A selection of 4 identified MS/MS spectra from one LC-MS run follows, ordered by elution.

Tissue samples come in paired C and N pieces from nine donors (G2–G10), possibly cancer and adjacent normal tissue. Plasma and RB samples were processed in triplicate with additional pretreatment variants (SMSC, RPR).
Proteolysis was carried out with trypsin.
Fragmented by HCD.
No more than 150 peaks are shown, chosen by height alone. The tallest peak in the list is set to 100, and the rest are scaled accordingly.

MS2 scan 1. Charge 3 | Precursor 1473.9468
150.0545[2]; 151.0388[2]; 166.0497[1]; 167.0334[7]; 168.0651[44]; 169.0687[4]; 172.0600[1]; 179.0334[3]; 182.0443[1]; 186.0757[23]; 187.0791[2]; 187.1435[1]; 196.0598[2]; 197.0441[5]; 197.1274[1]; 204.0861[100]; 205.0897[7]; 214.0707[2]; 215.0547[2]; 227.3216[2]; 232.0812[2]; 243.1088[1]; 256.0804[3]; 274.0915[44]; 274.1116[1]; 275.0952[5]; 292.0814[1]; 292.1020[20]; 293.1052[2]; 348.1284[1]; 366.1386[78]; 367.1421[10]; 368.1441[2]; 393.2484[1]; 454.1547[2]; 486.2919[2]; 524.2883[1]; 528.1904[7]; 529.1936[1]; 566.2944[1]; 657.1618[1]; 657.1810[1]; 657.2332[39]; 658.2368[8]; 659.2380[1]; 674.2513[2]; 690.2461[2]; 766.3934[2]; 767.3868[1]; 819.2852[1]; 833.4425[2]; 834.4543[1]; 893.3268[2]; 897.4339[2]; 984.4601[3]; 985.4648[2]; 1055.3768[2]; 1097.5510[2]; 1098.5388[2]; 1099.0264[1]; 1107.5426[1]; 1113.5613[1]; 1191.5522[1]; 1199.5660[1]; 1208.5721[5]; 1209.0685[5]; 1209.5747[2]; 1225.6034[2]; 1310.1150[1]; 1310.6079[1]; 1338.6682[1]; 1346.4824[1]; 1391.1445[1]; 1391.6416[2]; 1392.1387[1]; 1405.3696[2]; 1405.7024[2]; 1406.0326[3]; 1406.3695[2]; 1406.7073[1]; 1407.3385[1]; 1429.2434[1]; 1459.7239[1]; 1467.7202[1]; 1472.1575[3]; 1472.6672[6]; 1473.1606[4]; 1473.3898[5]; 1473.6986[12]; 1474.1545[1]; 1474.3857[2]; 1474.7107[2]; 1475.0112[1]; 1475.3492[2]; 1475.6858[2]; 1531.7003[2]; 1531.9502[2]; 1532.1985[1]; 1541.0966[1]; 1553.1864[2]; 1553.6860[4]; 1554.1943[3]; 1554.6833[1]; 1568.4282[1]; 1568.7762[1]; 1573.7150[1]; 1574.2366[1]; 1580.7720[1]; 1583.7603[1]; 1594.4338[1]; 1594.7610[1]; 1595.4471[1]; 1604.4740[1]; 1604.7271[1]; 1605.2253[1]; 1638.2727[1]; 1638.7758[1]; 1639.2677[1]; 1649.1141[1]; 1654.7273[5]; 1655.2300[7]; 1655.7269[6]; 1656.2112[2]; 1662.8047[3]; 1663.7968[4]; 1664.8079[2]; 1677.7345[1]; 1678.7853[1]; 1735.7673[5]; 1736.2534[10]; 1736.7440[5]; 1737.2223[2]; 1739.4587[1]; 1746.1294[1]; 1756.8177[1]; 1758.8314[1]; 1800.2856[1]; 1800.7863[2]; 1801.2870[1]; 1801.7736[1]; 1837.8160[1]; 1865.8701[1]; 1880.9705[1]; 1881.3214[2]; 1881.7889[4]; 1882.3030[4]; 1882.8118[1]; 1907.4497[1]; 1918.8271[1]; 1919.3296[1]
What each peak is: 168.0651 -> HexNAc-2H2O | 169.0687 -> HexNAc-2H2O isotope | 186.0757 -> HexNAc-H2O | 187.0791 -> HexNAc-H2O isotope | 204.0861 -> HexNAc | 205.0897 -> HexNAc isotope | 243.1088 -> int NQ | 274.0915 -> NeuAc-H2O | 275.0952 -> NeuAc-H2O isotope | 292.1020 -> NeuAc | 293.1052 -> NeuAc isotope | 366.1386 -> HexHexNAc | 367.1421 -> HexHexNAc isotope | 368.1441 -> HexHexNAc 2nd isotope | 393.2484 -> y3 | 528.1904 -> Hex2HexNAc | 529.1936 -> Hex2HexNAc isotope | 657.2332 -> HexHexNAcNeuAc | 658.2368 -> HexHexNAcNeuAc isotope | 659.2380 -> HexHexNAcNeuAc 2nd isotope | 766.3934 -> y7 | 897.4339 -> y8 | 984.4601 -> y9 | 985.4648 -> y9 isotope | 1097.5510 -> y10 | 1208.5721 -> y11-NH3 | 1209.5747 -> y11-NH3 isotope | 1225.6034 -> y11 | 1391.1445 -> Y3++ | 1391.6416 -> Y3++ isotope | 1392.1387 -> Y3++ 2nd isotope | 1472.1575 -> Y4++ | 1472.6672 -> Y4++ isotope | 1473.1606 -> Y4++ 2nd isotope | 1553.1864 -> Y5++ | 1553.6860 -> Y5++ isotope | 1554.1943 -> Y5++ 2nd isotope | 1554.6833 -> Y5++ 3rd isotope | 1756.8177 -> y16
Proposed peptides:
* TLN(HexNAc4Hex5NeuAc2)QSSDELQLSMGNAMFVK as its M+2 isotope - 0.90
Explained intensity: 68%
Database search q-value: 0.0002
Measured neutral mass: 4418.819 Da (M+2 peak)
Residues whose order the peaks leave open: T1-Q4, S5-L9, G14-M17, F18-K20

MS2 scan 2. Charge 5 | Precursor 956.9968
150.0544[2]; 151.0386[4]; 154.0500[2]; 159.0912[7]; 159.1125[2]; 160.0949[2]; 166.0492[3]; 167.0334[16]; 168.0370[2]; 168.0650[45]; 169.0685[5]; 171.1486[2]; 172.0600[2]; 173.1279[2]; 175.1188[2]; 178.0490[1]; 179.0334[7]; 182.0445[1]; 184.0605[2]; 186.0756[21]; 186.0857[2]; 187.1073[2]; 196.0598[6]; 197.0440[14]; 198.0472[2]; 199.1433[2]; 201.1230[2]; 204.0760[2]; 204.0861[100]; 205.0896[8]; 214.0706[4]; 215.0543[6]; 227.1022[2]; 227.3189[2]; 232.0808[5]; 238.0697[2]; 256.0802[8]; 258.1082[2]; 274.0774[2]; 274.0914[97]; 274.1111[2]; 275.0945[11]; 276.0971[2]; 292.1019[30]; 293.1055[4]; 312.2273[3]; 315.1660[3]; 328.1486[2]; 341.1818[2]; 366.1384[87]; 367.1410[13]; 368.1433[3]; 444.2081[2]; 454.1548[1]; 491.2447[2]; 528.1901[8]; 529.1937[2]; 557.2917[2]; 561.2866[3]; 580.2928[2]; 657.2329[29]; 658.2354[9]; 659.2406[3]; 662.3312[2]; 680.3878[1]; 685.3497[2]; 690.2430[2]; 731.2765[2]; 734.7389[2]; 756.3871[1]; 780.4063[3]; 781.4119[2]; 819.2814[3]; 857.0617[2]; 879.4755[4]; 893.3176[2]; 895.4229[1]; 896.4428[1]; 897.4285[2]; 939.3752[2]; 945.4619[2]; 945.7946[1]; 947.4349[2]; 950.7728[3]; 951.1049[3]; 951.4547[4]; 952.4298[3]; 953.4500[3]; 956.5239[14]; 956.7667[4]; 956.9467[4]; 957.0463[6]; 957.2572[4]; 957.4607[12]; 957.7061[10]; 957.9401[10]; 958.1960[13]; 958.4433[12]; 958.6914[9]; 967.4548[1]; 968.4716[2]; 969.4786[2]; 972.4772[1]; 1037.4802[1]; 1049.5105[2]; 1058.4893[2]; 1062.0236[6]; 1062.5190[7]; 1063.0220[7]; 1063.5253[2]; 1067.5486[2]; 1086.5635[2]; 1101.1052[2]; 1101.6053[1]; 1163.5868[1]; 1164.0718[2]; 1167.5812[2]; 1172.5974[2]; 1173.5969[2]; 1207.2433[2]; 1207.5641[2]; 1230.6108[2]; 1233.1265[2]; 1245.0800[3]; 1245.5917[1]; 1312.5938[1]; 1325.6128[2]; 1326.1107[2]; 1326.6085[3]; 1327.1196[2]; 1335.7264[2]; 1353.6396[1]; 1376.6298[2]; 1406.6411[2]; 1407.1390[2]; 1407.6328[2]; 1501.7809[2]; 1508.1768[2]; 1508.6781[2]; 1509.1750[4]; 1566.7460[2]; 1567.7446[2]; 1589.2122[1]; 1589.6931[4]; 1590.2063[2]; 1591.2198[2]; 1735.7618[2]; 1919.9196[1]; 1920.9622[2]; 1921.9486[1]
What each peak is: 159.1125 -> a2 | 168.0650 -> HexNAc-2H2O | 169.0685 -> HexNAc-2H2O isotope | 186.0756 -> HexNAc-H2O | 187.1073 -> b2 | 204.0861 -> HexNAc | 205.0896 -> HexNAc isotope | 258.1082 -> int QE | 274.0914 -> NeuAc-H2O | 275.0945 -> NeuAc-H2O isotope | 276.0971 -> NeuAc-H2O 2nd isotope | 292.1019 -> NeuAc | 293.1055 -> NeuAc isotope | 315.1660 -> b3 | 341.1818 -> y3-NH3 | 366.1384 -> HexHexNAc | 367.1410 -> HexHexNAc isotope | 368.1433 -> HexHexNAc 2nd isotope | 444.2081 -> b4 | 528.1901 -> Hex2HexNAc | 529.1937 -> Hex2HexNAc isotope | 557.2917 -> b5 | 657.2329 -> HexHexNAcNeuAc | 658.2354 -> HexHexNAcNeuAc isotope | 659.2406 -> HexHexNAcNeuAc 2nd isotope | 685.3497 -> b6 | 756.3871 -> b7 | 1062.0236 -> Y1++ | 1062.5190 -> Y1++ isotope | 1063.0220 -> Y1++ 2nd isotope | 1063.5253 -> Y1++ 3rd isotope | 1325.6128 -> Y4++ | 1326.1107 -> Y4++ isotope | 1326.6085 -> Y4++ 2nd isotope | 1327.1196 -> Y4++ 3rd isotope | 1406.6411 -> Y5++ | 1407.1390 -> Y5++ isotope | 1407.6328 -> Y5++ 2nd isotope
Proposed peptides:
* SVQEIQATFFYFTPN(HexNAc5Hex6NeuAc3)K - 0.90
Explained intensity: 60%
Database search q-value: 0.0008
Measured neutral mass: 4779.948 Da
Residues whose order the peaks leave open: S1-V2, T8-K16

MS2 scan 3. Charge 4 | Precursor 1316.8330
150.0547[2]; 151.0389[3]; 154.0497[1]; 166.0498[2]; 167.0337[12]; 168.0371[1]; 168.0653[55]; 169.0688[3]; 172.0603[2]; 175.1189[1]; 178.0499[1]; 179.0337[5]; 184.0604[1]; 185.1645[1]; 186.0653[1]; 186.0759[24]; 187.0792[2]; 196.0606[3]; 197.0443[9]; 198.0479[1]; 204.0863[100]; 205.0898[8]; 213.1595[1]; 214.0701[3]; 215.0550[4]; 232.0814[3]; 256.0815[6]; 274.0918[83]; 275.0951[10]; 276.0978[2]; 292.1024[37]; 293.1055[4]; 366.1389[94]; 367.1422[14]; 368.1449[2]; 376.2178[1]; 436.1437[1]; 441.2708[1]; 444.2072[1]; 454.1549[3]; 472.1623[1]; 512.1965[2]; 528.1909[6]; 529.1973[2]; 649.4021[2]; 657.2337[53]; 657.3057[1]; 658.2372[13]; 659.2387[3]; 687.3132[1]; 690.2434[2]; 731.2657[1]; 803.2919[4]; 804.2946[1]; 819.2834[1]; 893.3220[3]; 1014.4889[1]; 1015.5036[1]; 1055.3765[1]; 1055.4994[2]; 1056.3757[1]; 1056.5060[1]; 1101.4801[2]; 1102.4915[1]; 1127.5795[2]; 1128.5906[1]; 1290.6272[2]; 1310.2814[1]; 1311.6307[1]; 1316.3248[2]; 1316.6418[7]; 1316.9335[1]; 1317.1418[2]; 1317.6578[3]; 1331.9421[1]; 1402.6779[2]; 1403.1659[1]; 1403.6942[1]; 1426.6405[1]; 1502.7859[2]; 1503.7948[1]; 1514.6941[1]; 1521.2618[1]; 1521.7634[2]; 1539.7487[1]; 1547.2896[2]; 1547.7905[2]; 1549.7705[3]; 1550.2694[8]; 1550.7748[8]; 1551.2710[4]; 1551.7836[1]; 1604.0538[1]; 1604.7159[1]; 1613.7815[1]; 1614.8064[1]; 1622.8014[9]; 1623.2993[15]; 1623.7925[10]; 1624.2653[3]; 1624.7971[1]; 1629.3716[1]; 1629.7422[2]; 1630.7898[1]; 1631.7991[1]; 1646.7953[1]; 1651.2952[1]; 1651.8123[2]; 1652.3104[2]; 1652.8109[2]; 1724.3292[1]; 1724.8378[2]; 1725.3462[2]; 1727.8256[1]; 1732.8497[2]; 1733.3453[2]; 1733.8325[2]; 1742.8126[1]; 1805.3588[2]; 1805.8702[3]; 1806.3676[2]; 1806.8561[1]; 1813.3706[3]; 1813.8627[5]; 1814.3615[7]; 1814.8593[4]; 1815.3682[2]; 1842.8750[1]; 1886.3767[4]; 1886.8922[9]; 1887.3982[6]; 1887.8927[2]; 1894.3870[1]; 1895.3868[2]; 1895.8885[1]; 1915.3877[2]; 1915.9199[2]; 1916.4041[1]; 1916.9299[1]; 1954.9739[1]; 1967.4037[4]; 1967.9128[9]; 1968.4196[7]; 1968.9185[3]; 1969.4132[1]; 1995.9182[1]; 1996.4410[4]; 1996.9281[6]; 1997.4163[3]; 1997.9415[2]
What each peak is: 168.0653 -> HexNAc-2H2O | 169.0688 -> HexNAc-2H2O isotope | 185.1645 -> a2 | 186.0759 -> HexNAc-H2O | 187.0792 -> HexNAc-H2O isotope | 204.0863 -> HexNAc | 205.0898 -> HexNAc isotope | 213.1595 -> b2 | 274.0918 -> NeuAc-H2O | 275.0951 -> NeuAc-H2O isotope | 276.0978 -> int GSM | 292.1024 -> NeuAc | 293.1055 -> NeuAc isotope | 366.1389 -> HexHexNAc | 367.1422 -> HexHexNAc isotope | 368.1449 -> HexHexNAc 2nd isotope | 376.2178 -> y4 | 441.2708 -> b4 | 512.1965 -> HexHexNAcFuc | 528.1909 -> Hex2HexNAc | 529.1973 -> Hex2HexNAc isotope | 657.2337 -> HexHexNAcNeuAc | 658.2372 -> HexHexNAcNeuAc isotope | 659.2387 -> HexHexNAcNeuAc 2nd isotope | 1014.4889 -> b10 | 1127.5795 -> b11 | 1128.5906 -> b11 isotope | 1290.6272 -> b12 | 1426.6405 -> y15 | 1502.7859 -> b14 | 1503.7948 -> b14 isotope | 1622.8014 -> Y1++ | 1623.2993 -> Y1++ isotope | 1623.7925 -> Y1++ 2nd isotope | 1724.3292 -> Y2++ | 1724.8378 -> Y2++ isotope | 1725.3462 -> Y2++ 2nd isotope | 1805.3588 -> Y3++ | 1805.8702 -> Y3++ isotope | 1806.3676 -> Y3++ 2nd isotope | 1806.8561 -> Y3++ 3rd isotope | 1886.3767 -> Y4++ | 1886.8922 -> Y4++ isotope | 1887.3982 -> Y4++ 2nd isotope | 1887.8927 -> Y4++ 3rd isotope | 1967.4037 -> Y5++ | 1967.9128 -> Y5++ isotope | 1968.4196 -> Y5++ 2nd isotope | 1968.9185 -> Y5++ 3rd isotope
Proposed peptides:
* IVLDPSGSMNIYLVLDGSDSIGASN(HexNAc4Hex6Fuc1NeuAc1)FTGAK as its M+1 isotope - 0.90
Explained intensity: 73%
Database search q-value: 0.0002
Measured neutral mass: 5263.303 Da (M+1 peak)
Residues whose order the peaks leave open: I1-V2, L3-D4, P5-N10, L13-V14, D16-F26, T27-K30

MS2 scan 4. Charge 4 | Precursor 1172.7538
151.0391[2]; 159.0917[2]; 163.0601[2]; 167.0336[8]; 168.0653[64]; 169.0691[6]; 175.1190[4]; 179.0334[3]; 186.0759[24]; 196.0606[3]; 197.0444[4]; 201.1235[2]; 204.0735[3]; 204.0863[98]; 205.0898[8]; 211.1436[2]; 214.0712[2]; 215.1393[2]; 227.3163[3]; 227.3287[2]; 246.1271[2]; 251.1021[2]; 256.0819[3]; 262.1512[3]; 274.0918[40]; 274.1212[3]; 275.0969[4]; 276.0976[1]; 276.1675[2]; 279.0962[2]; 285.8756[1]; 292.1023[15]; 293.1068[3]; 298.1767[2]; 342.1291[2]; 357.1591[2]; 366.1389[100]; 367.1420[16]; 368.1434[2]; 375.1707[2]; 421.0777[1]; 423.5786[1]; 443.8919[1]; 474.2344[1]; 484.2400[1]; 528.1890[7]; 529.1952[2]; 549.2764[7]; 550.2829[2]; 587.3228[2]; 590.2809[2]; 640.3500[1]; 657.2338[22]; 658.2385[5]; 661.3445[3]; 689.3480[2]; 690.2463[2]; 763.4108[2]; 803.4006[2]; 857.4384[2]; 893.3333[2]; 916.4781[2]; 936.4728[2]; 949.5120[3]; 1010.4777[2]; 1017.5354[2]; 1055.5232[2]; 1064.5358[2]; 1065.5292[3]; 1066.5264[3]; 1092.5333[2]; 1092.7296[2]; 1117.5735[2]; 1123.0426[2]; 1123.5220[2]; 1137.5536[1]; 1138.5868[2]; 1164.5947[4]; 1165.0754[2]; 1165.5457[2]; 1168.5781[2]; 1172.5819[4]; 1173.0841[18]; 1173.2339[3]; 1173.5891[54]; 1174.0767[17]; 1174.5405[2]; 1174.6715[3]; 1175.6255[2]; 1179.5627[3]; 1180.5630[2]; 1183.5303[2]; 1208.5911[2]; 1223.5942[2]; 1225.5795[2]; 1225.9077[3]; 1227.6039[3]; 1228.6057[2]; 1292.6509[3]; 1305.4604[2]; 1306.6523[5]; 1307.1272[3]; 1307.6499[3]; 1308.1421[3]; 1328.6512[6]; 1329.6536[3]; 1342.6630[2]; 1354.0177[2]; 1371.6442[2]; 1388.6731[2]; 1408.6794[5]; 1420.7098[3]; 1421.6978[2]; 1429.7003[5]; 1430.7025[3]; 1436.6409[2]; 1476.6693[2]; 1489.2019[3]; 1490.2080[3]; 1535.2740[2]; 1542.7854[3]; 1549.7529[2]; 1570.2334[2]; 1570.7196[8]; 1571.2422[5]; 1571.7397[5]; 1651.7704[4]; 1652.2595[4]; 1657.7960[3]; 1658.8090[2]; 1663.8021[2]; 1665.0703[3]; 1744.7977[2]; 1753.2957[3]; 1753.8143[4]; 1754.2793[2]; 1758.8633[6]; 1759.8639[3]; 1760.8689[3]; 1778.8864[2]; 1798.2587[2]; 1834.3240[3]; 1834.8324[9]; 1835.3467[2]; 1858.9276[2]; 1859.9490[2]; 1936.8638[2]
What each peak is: 159.0917 -> imm. W | 168.0653 -> HexNAc-2H2O | 169.0691 -> HexNAc-2H2O isotope | 175.1190 -> y1 | 186.0759 -> HexNAc-H2O | 201.1235 -> int SL | 204.0863 -> HexNAc | 205.0898 -> HexNAc isotope | 262.1512 -> y2 | 274.0918 -> NeuAc-H2O | 275.0969 -> NeuAc-H2O isotope | 276.0976 -> NeuAc-H2O 2nd isotope | 292.1023 -> NeuAc | 293.1068 -> NeuAc isotope | 366.1389 -> HexHexNAc | 367.1420 -> HexHexNAc isotope | 368.1434 -> HexHexNAc 2nd isotope | 528.1890 -> Hex2HexNAc | 529.1952 -> Hex2HexNAc isotope | 590.2809 -> y9++ | 657.2338 -> HexHexNAcNeuAc | 658.2385 -> HexHexNAcNeuAc isotope | 661.3445 -> y5 | 936.4728 -> y7 | 1065.5292 -> y8 | 1066.5264 -> y8 isotope | 1117.5735 -> b10 | 1179.5627 -> y9 | 1180.5630 -> y9 isotope | 1292.6509 -> y10 | 1306.6523 -> Y1++ | 1420.7098 -> y11 | 1489.2019 -> Y3++ | 1549.7529 -> y12 | 1570.2334 -> Y4++ | 1758.8633 -> y14-NH3 | 1759.8639 -> y14-NH3 isotope | 1760.8689 -> y14-NH3 2nd isotope
Proposed peptides:
* MLN(HexNAc5Hex6NeuAc1)TSSLLEQLNEQFNWVSR - 0.90
Explained intensity: 57%
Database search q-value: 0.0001
Measured neutral mass: 4686.986 Da
Residues whose order the peaks leave open: M1-L8, Q14-F15, N16-V18